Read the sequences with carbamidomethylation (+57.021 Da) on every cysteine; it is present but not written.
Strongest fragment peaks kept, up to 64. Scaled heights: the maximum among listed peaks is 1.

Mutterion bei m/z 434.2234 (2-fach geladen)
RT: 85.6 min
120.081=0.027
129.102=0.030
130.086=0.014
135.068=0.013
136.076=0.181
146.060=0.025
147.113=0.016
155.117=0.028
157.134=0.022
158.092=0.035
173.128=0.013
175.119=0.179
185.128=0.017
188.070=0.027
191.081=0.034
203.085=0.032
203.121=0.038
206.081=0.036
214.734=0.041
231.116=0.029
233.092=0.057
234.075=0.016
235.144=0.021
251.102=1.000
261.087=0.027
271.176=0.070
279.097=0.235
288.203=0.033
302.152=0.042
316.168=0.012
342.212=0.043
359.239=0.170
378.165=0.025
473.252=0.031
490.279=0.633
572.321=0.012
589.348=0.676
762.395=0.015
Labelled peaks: 136.076 imm Y, 157.134 int(AL-CO), 158.092 y1-NH3, 175.119 y1, 185.128 int(AL), 203.085 int(MA), 203.121 int(VM-CO), 231.116 int(VM), 251.102 a2, 261.087 b2-H2O, 271.176 y2-NH3, 279.097 b2, 288.203 y2, 302.152 int(VMA), 316.168 int(MAL), 342.212 y3-NH3, 359.239 y3, 378.165 b3, 473.252 y4-NH3, 490.279 y4, 572.321 y5-NH3, 589.348 y5
Plausible peptides:
  DYVMALR 98%
Molecular formula: C38H62N10O11S | Calculated monoisotopic mass: 866.4320 Da | Precursor mass error: +0.3 ppm | Share of listed intensity explained: 90% | Cleavages seen: 5 of 6 | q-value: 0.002

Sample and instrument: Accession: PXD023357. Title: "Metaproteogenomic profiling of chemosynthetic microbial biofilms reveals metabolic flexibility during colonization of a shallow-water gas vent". Conditions of this sample: organism: microbial mat metagenome (Epsilon- and Gammaproteobacteria); material: filamentous microbial biofilm; setting: shallow-water marine gas vent, about 3 m depth; extract: total protein, Laemmli buffer and urea, in-gel trypsin digest; method: label-free nanoLC-MS/MS, C18, Q Exactive HF, data-dependent acquisition. Proteins were digested with trypsin.